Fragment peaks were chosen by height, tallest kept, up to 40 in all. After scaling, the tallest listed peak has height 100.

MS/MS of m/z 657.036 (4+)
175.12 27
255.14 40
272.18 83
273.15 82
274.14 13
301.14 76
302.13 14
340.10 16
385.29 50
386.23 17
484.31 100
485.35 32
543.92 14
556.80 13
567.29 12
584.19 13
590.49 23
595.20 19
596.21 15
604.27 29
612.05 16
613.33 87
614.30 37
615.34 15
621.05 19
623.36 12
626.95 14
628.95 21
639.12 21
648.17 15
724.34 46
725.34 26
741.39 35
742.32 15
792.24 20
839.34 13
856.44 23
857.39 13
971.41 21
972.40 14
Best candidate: HYTSDTSHS(+79.97)NKTSQDDQEVIPR (confidence 45%) / HYTSDTS(+79.97)HSNKTSQDDQEVIPR (confidence 20%) / HYTSDTSHSNKTS(+79.97)QDDQEVIPR (confidence 10%) / HYTSDT(+79.97)SHSNKTSQDDQEVIPR (confidence 10%)
Precursor neutral mass: 2624.115 Da
Fragment matches, assuming the first: y1 = 175.12, y2-NH3 = 255.14, y2 = 272.18, b2 = 301.14, y3 = 385.29, y3+i = 386.23, y4 = 484.31, y4+i = 485.35, b10-H3PO4^2 = 556.80, b5 = 604.27, y15^3 = 612.05, y5 = 613.33, y5+i = 614.30, b11-H3PO4^2 = 621.05, b16^3 = 628.95, y6 = 741.39, y6+i = 742.32, b7 = 792.24, y7 = 856.44, y7+i = 857.39, y8 = 971.41, y8+i = 972.40

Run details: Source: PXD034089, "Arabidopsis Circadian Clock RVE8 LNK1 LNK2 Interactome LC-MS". organism=Arabidopsis thaliana. Conditions of this sample: material: seedlings; medium: half-strength Murashige and Skoog agar with 1% sucrose; setting: 12 h light:12 h dark, 22 °C; treatment: RVE8-HFC bait; genotype: RVE8p::RVE8-HFC in rve8-1 mutant; time: ZT9. The peptides were measured on Orbitrap Fusion Lumos. Fragment tolerance: 0.5 m/z.